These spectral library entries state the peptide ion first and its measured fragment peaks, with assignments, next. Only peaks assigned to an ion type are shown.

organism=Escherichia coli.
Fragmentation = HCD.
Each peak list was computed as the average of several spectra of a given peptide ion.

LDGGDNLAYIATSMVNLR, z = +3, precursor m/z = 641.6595
mass: 136.076, h: 999, id: immonium Y
mass: 175.120, h: 272, id: y1
mass: 201.124, h: 269, id: a2
mass: 229.119, h: 205, id: b2
mass: 286.141, h: 119, id: b3
mass: 299.173, h: 103, id: NLA internal
mass: 360.193, h: 138, id: y6(2+)
mass: 402.246, h: 193, id: y3
mass: 501.315, h: 405, id: y4
mass: 632.357, h: 318, id: y5
mass: 719.388, h: 521, id: y6
mass: 820.438, h: 690, id: y7
mass: 873.463, h: 222, id: y8-H2O
mass: 891.477, h: 909, id: y8
mass: 1004.555, h: 287, id: y9
mass: 1167.622, h: 357, id: y10
mass: 1238.652, h: 235, id: y11
Probability correct: 99%